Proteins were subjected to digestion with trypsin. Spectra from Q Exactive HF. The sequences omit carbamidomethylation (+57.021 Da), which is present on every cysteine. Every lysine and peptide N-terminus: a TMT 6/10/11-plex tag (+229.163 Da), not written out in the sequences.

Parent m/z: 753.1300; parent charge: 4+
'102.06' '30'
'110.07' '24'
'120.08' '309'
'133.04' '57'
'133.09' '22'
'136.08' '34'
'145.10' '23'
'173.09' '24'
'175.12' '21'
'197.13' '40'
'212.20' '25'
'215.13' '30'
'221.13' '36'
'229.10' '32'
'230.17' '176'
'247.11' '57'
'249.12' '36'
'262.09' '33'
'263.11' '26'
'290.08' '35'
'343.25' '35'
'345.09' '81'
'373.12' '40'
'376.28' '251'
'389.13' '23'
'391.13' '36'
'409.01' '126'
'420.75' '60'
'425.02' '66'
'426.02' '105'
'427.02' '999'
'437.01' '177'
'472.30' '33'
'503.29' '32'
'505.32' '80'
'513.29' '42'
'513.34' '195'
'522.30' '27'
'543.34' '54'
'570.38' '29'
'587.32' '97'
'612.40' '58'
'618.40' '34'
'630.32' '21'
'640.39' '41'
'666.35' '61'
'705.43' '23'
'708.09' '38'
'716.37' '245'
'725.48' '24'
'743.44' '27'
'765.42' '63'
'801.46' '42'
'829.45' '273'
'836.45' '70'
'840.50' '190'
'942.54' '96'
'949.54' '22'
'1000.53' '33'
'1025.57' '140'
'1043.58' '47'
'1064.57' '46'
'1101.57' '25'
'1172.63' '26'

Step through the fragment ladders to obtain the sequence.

The precursor sits at m/z 753.1300 with charge 4+, so the neutral mass is 3008.491 Da.

y ions in order from the C-terminus, measured from water plus a proton (19.018):
y1 376.28: +357.26 = K(+229.16)
y2 513.34: +137.06 = H
y3 612.40: +99.06 = V
y4 743.44: +131.04 = M
y5 840.50: +97.06 = P
y6 1000.53: +160.03 = C(+57.02)
y7 1101.57: +101.04 = T
Between the last y ion and the whole peptide (MH+): 1907.93 = a gap (residues unknown)

b-ion series, N-terminus onward, starting at 1.007 (a proton):
b1 343.25: +342.24 = L/I with the terminal +229.16
b2 472.30: +129.05 = E
b3 587.32: +115.02 = D
b4 716.37: +129.05 = E
b5 829.45: +113.08 = L/I
b6 942.54: +113.09 = L/I
b7 1043.58: +101.04 = T

From b 1043.58, y 1101.57 and the neutral mass: 865.36 = a gap (residues unknown)

From these steps alone: LEDELLT(865.36 Da)TCPMVHK. Read L as L or I.

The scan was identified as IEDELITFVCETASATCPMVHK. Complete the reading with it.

FVC[+57.0215]ETASA weighs 865.364, for the gap of 865.36.
Its calculated mass is 3008.506 Da, and the precursor gives 3008.491.

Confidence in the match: good
Assignments: 120.08 Imm-F; 829.45 b5; 376.28 y1; 716.37 b4; 513.34 y2; 840.50 y5; 230.17 intact tag; 1025.57 b7-H2O; 587.32 b3; 942.54 b6; 420.75 y5++; 612.40 y3; 133.04 Imm-C(cam); 1043.58 b7; 801.46 a5; 373.12 int(CET-H2O); 221.13 int(TF-CO); 249.12 int(TF); 391.13 int(CET); 290.08 int(CE); 343.25 b1; 262.09 int(TC); 1000.53 y6; 472.30 b2; 229.10 int(PM); 102.06 Imm-E; 743.44 y4; 1101.57 y7; 110.07 Imm-H; 173.09 int(TA); 389.13 int(CPM); 145.10 int(TA-CO); 630.32 y9++
Probable co-eluting peptide: LCYVALDFEQEMATAASSSSLEK (4+), giving 503.29 b2; 505.32 y2; 618.40 y3; 666.35 b3; 705.43 y4; 765.42 b4; 836.45 b5; 949.54 b6; 1064.57 b7